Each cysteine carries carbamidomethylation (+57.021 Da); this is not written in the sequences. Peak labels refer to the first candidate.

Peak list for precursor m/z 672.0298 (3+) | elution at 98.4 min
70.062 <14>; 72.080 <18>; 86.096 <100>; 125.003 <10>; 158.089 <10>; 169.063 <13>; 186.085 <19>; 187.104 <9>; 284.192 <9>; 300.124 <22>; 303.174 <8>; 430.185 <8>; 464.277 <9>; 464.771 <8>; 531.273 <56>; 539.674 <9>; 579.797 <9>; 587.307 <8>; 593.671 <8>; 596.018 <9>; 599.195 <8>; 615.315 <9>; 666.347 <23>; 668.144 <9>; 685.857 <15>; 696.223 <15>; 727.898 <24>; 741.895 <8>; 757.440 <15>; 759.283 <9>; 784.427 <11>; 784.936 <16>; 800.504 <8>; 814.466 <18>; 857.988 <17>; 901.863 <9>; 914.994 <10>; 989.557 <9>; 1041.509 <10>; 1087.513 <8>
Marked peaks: none
Best candidate: no peptide assigned

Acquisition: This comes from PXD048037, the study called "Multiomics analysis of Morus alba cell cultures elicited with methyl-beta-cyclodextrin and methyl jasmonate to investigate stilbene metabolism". Organism of origin: Morus alba. Sample conditions: material: suspension culture cells; extract: total protein, phenol extraction, tryptic digest. Peptides were generated by digestion with trypsin. Mass spectrometer 6550 iFunnel Q-TOF LC/MS, fragmentation CID.